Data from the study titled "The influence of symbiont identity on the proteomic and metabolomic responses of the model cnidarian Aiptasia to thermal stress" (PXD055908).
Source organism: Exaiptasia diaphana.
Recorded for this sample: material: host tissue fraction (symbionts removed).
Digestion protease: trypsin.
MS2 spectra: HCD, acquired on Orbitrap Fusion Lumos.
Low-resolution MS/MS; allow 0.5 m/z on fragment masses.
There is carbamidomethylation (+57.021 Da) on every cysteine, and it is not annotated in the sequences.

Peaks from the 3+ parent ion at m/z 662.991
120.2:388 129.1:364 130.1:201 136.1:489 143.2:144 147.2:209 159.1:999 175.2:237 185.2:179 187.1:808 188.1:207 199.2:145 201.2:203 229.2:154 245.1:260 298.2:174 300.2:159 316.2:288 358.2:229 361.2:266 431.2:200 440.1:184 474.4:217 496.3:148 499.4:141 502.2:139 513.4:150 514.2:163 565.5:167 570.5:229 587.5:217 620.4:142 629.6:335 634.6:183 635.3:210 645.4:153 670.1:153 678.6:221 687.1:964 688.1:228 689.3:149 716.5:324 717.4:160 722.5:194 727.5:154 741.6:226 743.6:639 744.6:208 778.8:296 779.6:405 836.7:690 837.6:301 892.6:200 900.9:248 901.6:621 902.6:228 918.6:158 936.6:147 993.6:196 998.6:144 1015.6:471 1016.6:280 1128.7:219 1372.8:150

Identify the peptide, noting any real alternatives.
DAEDAIDELNGKELLGER, probability 99%

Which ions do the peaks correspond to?
159.1 is a2, 175.2 is y1, 187.1 is b2, 298.2 is b3-H2O, 316.2 is b3, 361.2 is y3, 431.2 is b4, 474.4 is y4, 496.3 is y13+++, 499.4 is y9-H2O++, 502.2 is b5, 587.5 is y5, 620.4 is y11-H2O++, 629.6 is y11++, 687.1 is y12++, 716.5 is y6, 717.4 is y6 isotope, 743.6 is y13++, 778.8 is y14++, 836.7 is y15++, 900.9 is y16++, 901.6 is y8, 902.6 is y8 isotope, 936.6 is y17++, 998.6 is y9-NH3, 1015.6 is y9, 1016.6 is y9 isotope, 1128.7 is y10, 1372.8 is y12

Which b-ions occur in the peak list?
b2, b3, b4 and b5.